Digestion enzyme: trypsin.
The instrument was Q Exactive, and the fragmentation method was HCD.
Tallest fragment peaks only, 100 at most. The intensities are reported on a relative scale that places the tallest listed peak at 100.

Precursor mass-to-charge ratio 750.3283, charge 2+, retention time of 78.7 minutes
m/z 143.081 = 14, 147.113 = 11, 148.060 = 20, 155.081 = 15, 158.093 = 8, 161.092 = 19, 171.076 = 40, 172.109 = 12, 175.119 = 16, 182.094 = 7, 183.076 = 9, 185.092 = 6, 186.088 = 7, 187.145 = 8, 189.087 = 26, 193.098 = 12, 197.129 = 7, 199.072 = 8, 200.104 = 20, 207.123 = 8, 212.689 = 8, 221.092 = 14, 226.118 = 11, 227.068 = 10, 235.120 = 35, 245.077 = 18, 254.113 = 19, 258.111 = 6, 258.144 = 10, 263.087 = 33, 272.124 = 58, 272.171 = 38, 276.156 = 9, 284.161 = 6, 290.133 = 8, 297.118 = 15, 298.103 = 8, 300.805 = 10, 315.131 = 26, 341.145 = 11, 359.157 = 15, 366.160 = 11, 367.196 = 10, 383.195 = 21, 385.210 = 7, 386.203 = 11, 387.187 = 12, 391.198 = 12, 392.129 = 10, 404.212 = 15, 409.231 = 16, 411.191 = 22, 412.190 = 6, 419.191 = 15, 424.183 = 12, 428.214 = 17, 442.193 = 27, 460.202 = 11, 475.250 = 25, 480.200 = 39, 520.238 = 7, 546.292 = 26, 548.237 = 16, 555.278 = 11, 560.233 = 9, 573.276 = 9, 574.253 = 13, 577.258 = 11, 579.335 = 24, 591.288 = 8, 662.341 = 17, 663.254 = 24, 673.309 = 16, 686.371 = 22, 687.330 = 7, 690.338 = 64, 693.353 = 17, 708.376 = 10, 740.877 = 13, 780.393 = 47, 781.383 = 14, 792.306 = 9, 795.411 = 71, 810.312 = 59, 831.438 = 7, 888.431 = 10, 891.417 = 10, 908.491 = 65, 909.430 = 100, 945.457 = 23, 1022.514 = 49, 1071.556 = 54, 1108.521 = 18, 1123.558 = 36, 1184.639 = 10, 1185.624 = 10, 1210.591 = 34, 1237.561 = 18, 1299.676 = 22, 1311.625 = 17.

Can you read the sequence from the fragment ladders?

Precursor: m/z 750.3283; charge: 2+; neutral mass: 1498.642 Da.

Here is the y series, read from the C-terminus and starting from water plus a proton (19.018):
y1 148.060: +129.042 = E
y2 263.087: +115.027 = D
y3 392.129: +129.042 = E
y ion 810.312: +418.183 = residues not identified by this step
From the final y ion to the full peptide (MH+): 689.34 = residues not identified by this step

b ladder as read from the N-terminus, with a proton (1.007) as the base:
b2 235.120: +234.113 = possibly A + Y, or F + S, or H + P
b3 366.160: +131.040 = M
b4 480.200: +114.040 = N
b5 577.258: +97.058 = P
b6 690.338: +113.080 = L/I
b8 888.431: +198.093 = possibly P + T
b9 945.457: +57.026 = G
b10 1108.521: +163.064 = Y
b11 1237.561: +129.040 = E
Whole peptide (MH+, less water) minus the last b ion: 244.08 = possibly D + E, or M(+15.99) + P

Combined: <gap 234.113>MNPL<gap 198.093>GYEDE. These steps give only the mass of each gap. Mass does not tell L from I, so L stands for either.

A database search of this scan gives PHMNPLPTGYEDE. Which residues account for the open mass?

234.113: PH, 234.112 by calculation
198.093: PT, 198.100 by calculation
The peptide's calculated mass is 1498.640 Da.

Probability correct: 99%
Marked peaks: 148.060 y1; 207.123 a2; 235.120 b2; 245.077 y2-H2O; 263.087 y2; 366.160 b3; 392.129 y3; 419.191 int(PTGY); 480.200 b4; 548.237 int(PTGYE); 560.233 b5-NH3; 577.258 b5; 662.341 a6; 673.309 b6-NH3; 690.338 b6; 792.306 y7-H2O; 810.312 y7; 888.431 b8; 945.457 b9; 1108.521 b10; 1237.561 b11